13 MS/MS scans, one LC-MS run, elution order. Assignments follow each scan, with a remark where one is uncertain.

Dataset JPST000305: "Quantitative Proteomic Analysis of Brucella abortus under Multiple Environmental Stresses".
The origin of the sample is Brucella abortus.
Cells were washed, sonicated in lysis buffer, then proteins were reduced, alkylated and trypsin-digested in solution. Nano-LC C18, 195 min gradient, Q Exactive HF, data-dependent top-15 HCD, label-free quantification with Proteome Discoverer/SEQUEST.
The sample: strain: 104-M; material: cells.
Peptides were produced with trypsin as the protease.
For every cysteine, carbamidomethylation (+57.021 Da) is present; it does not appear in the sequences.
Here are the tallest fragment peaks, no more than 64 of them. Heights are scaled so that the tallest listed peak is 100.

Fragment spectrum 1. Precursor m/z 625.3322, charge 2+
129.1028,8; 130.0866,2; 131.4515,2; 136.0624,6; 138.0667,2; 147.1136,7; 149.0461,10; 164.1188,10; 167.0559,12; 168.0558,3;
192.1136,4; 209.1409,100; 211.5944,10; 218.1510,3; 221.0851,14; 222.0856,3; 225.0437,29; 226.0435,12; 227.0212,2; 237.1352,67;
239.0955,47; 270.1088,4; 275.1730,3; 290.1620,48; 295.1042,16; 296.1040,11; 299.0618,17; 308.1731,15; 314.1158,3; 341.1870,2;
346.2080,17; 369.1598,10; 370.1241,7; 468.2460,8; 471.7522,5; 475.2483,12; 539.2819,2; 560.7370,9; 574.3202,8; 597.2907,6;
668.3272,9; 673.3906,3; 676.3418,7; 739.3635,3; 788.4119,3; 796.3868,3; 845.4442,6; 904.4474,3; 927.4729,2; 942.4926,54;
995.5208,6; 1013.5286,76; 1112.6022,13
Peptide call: HVAPGDVVEAGAK
Confidence: 99%
Labelled peaks: 209.1409: a2, 1013.5286: y11, 237.1352: b2, 942.4926: y10, 290.1620: b3-H2O, 346.2080: y4, 308.1731: b3, 1112.6022: y12, 475.2483: y5, 574.3202: y6, 129.1028: y1-H2O, 468.2460: internal PGDVV, 147.1136: y1, 676.3418: b7, 597.2907: internal PGDVVE, 995.5208: y11-H2O, 845.4442: y9, 471.7522: y10(2+), 270.1088: internal PGD, 275.1730: y3, 673.3906: y7, 904.4474: b9, 788.4119: y8, 218.1510: y2, 130.0866: y1-NH3

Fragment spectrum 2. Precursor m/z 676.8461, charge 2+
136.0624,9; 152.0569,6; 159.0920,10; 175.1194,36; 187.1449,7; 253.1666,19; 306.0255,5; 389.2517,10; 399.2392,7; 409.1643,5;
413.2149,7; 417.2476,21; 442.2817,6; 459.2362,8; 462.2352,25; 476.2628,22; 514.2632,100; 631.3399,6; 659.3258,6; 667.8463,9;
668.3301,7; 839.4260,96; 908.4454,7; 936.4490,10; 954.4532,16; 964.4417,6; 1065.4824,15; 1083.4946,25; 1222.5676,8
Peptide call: IREN[Deamidated]GTYETIR
Confidence: 99%
Labelled peaks: 514.2632: b4, 839.4260: y7, 175.1194: y1, 1083.4946: y9, 253.1666: b2-NH3, 954.4532: y8, 1065.4824: b9, 389.2517: y3, 936.4490: y8-H2O, 667.8463: precursor-H2O(2+), 1222.5676: y10-NH3, 668.3301: precursor-NH3(2+), 399.2392: b3, 964.4417: b8

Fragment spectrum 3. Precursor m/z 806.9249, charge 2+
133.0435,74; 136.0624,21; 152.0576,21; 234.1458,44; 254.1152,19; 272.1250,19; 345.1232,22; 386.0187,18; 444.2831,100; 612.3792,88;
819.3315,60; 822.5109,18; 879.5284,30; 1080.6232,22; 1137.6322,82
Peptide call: TTCIGNSGPLPAPISK
Confidence: 90%
Labelled peaks: 444.2831: y4, 612.3792: y6, 1137.6322: y12, 133.0435: imm C(cam), 234.1458: y2, 879.5284: y9, 345.1232: b3-H2O, 822.5109: y8

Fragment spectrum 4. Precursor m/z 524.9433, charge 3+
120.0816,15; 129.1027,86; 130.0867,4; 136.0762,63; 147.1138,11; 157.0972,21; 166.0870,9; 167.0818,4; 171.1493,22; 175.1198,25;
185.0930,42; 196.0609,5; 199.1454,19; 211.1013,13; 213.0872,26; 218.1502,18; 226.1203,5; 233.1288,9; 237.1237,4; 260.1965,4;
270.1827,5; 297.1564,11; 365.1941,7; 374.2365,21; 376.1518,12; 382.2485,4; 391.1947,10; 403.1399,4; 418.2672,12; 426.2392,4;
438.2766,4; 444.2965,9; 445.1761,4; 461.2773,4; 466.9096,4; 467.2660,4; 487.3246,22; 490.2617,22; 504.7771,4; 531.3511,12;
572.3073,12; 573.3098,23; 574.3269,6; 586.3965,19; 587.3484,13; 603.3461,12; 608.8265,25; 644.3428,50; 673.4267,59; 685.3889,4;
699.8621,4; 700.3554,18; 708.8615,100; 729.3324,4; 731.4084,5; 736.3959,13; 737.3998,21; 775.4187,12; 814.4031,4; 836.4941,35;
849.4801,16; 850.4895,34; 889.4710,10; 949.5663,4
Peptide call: unknown

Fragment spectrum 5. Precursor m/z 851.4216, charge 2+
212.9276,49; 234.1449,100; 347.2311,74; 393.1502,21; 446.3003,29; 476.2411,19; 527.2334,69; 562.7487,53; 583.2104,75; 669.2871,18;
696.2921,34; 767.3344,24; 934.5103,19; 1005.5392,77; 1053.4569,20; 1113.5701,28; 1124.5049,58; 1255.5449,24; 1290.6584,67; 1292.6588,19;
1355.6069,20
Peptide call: DASHGDIATNAAMVLSK isolated at M+1
Confidence: 99%
Labelled peaks: 234.1449: y2, 1005.5392: y10, 583.2104: b6, 347.2311: y3, 527.2334: b11(2+), 1290.6584: y13, 1124.5049: b12, 562.7487: b12(2+), 696.2921: b7, 446.3003: y4, 1255.5449: b13, 767.3344: b8, 393.1502: b4-H2O, 1053.4569: b11, 934.5103: y9, 669.2871: b14-NH3(2+)

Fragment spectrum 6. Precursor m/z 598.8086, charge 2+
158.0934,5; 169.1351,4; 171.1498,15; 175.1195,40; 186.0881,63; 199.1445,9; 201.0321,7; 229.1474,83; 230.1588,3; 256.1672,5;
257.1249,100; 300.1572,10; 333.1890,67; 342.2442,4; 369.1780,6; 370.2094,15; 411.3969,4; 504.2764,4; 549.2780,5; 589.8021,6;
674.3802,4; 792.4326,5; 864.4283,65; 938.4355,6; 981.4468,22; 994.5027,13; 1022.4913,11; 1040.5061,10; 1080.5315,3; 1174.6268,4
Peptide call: none found

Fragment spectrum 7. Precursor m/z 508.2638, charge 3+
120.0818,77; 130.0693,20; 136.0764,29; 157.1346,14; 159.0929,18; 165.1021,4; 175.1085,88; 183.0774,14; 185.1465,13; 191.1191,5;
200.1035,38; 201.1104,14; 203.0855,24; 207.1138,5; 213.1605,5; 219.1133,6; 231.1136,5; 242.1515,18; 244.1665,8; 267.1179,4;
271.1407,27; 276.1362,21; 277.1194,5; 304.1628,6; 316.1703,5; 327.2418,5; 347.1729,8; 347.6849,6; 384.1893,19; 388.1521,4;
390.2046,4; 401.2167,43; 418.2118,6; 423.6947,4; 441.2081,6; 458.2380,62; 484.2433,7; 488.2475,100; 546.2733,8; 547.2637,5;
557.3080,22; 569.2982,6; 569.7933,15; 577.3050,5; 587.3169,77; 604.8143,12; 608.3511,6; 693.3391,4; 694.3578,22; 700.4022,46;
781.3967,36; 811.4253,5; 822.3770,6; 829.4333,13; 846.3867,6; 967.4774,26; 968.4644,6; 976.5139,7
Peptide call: AQAFQFELVSPER isolated at M+1
Confidence: 99%
Labelled peaks: 488.2475: y4, 120.0818: imm F, 587.3169: y5, 700.4022: y6, 401.2167: y3, 200.1035: b2, 271.1407: b3, 276.1362: internal FQ, 384.1893: y3-NH3, 201.1104: y3(2+), 183.0774: b2-NH3, 347.1729: internal QAF, 546.2733: b5, 976.5139: y8, 219.1133: internal AF, 304.1628: y2, 822.3770: b7, 418.2118: b4, 191.1191: internal AF-CO, 277.1194: internal FE, 213.1605: internal LV, 693.3391: b6, 390.2046: internal FEL

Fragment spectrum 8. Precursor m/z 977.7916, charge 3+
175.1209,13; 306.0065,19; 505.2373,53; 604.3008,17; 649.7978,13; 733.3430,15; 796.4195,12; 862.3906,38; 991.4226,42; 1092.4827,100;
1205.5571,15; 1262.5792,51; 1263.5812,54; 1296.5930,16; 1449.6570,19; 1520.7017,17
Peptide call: GTAWNHIAMDQAIADAGLTEEEVSNER isolated at M+3
Confidence: 90%
Labelled peaks: 1092.4827: y9, 1263.5812: y11 M+1, 505.2373: y4, 1262.5792: y11, 991.4226: y8, 862.3906: y7, 604.3008: y5, 1296.5930: b12, 733.3430: y6, 1205.5571: y10, 175.1209: y1

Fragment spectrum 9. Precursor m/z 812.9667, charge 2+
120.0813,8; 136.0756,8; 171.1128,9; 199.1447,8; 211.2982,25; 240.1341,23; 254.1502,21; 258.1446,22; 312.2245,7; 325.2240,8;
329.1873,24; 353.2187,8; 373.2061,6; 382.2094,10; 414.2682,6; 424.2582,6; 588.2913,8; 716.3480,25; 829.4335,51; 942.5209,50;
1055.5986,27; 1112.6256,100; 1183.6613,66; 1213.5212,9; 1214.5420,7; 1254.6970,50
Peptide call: LGSLAAGLIIQQMGPR
Confidence: 99%
Labelled peaks: 1112.6256: y10, 1183.6613: y11, 829.4335: y7, 1254.6970: y12, 942.5209: y8, 1055.5986: y9, 716.3480: y6, 240.1341: b3-H2O, 258.1446: b3, 171.1128: b2, 353.2187: b4-H2O, 588.2913: y5, 424.2582: b5-H2O

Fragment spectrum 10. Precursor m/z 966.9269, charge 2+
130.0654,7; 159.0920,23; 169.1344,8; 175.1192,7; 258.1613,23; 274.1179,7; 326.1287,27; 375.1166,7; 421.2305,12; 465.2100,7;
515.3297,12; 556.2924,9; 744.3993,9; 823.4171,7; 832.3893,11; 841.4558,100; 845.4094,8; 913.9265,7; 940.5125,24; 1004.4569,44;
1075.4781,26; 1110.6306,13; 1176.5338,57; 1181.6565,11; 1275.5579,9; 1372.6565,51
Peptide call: WSN[Deamidated]GDPVTAGDFEFSFR
Confidence: 90%
Labelled peaks: 1176.5338: y10, 1372.6565: y12, 1004.4569: y8, 1075.4781: y9, 159.0920: imm W, 832.3893: y6, 556.2924: y4, 175.1192: y1, 375.1166: internal SN[Deamidated]GD, 274.1179: b2

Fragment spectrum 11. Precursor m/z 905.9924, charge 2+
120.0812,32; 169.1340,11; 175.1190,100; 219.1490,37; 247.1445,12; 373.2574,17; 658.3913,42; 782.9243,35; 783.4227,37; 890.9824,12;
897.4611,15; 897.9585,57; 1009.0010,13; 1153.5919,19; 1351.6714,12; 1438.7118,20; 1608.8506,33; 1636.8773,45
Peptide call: VFPVYSPIVEGVEVVR + a sodium ion in place of a proton (+21.982 Da) (site open)
Confidence: 40%
Labelled peaks: 175.1190: y1, 1636.8773: b15, 658.3913: y6, 783.4227: y14(2+) M+1, 219.1490: a2, 782.9243: y14(2+), 120.0812: imm F, 1438.7118: b13, 1153.5919: b10, 373.2574: y3, 247.1445: b2

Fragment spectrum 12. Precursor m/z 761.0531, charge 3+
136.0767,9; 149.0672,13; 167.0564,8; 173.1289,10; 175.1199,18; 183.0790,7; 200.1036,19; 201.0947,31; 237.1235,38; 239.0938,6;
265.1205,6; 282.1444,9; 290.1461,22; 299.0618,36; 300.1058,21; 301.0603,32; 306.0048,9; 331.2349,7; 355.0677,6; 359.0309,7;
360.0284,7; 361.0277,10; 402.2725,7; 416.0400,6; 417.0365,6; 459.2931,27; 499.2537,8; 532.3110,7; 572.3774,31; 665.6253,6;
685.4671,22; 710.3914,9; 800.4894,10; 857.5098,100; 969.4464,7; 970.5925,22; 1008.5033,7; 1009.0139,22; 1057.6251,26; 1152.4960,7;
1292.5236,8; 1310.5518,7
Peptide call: EAVAQYGSSDSGASLGDILGAALK isolated at M+1
Confidence: 90%
Labelled peaks: 857.5098: y9, 572.3774: y6, 459.2931: y5, 1057.6251: y11, 685.4671: y7, 970.5925: y10, 200.1036: internal AQ, 800.4894: y8, 282.1444: b3-H2O, 136.0767: imm Y, 499.2537: b5, 183.0790: b2-H2O, 331.2349: y3, 1310.5518: b14, 402.2725: y4

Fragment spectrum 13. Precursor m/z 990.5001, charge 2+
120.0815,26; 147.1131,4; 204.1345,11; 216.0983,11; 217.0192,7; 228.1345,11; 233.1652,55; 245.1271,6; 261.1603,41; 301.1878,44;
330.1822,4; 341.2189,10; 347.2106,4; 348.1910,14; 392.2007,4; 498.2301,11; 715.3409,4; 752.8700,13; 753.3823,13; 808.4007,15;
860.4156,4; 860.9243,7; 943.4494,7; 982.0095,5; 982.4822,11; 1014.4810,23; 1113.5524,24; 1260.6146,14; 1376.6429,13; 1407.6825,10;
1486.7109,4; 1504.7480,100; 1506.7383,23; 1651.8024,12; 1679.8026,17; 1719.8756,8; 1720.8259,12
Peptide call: FLSQPFFVAEVFTGSPGK + a sodium ion in place of a proton (+21.982 Da) (site open)
Confidence: 90%
Labelled peaks: 1504.7480: y14, 233.1652: a2, 301.1878: y3, 261.1603: b2, 120.0815: imm F, 1113.5524: y11, 1014.4810: y10, 1679.8026: b15, 808.4007: y15-NH3(2+), 1260.6146: y12, 348.1910: b3, 752.8700: y14(2+), 1651.8024: a15, 216.0983: internal SQ, 204.1345: y2, 1407.6825: y13, 860.9243: y16(2+) M+1, 943.4494: y9, 245.1271: internal PF, 147.1131: y1, 1486.7109: y14-H2O, 860.4156: y16(2+), 330.1822: b3-H2O